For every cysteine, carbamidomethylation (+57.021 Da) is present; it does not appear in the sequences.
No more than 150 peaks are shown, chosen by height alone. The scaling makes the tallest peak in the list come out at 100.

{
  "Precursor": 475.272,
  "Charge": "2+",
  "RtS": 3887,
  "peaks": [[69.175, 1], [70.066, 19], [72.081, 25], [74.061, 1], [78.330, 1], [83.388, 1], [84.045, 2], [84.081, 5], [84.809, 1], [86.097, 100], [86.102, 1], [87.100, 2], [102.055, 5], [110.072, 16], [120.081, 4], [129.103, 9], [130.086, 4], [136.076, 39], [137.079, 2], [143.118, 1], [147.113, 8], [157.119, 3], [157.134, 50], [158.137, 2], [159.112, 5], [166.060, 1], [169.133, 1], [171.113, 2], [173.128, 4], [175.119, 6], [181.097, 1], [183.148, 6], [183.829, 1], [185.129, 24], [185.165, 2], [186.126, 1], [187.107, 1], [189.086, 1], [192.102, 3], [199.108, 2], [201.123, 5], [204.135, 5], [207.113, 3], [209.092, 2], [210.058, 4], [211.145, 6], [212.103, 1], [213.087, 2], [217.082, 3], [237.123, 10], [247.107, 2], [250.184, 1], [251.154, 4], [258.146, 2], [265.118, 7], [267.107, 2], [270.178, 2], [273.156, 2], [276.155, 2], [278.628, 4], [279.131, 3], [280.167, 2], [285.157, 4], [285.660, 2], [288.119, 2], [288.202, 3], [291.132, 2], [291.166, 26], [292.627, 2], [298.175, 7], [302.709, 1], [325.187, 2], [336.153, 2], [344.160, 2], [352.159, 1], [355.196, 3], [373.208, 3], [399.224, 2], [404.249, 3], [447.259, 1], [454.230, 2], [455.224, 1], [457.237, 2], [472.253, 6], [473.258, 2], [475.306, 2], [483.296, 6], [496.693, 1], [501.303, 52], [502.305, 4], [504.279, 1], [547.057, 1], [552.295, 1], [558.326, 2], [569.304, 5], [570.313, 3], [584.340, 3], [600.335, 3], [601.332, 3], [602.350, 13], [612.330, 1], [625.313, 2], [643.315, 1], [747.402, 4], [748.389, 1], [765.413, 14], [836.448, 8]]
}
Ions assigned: 70.066 [P immonium] | 74.061 [T immonium] | 84.081 [K-17 immonium] | 86.097 [L/I immonium] | 87.100 [L/I immonium isotope] | 129.103 [y1-18] | 130.086 [y1-17] | 136.076 [Y immonium] | 137.079 [Y immonium isotope] | 147.113 [y1] | 157.134 [a2] | 158.137 [a2 isotope] | 171.113 [internal-TP-28] | 173.128 [internal-LS-28] | 181.097 [internal-TP-18] | 183.148 [internal-PL-28] | 185.129 [b2] | 186.126 [y2-18] | 187.107 [y2-17] | 199.108 [internal-TP] | 201.123 [internal-LS] | 204.135 [y2] | 211.145 [internal-PL] | 237.123 [internal-YT-28] | 247.107 [internal-YT-18] | 251.154 [y5^2+] | 258.146 [internal-LSG] | 265.118 [internal-YT] | 273.156 [y3-18] | 280.167 [internal-PLS-18] | 291.166 [y3] | 298.175 [internal-PLS] | 336.153 [internal-AYT] | 355.196 [internal-PLSG] | 399.224 [internal-TPLS] | 404.249 [y4] | 483.296 [y5-18] | 501.303 [y5] | 502.305 [y5 isotope] | 584.340 [y6-18] | 602.350 [y6] | 747.402 [y7-18] | 748.389 [y7-17] | 765.413 [y7] | 836.448 [y8]
Sequences that fit: {"LAYTPLSGK": "99%"}
Mods: none | Theoretical neutral mass: 948.5280 Da | Matched intensity: 73% | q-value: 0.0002 | Observed mass: 948.529 Da | Order not shown by the fragments: none

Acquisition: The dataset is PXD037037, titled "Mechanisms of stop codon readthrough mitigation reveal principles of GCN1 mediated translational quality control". Species listed for the study: Caenorhabditis elegans and Homo sapiens. Enzyme used for proteolysis: trypsin. The mass spectrometer used was Q Exactive HF, with HCD as the fragmentation method.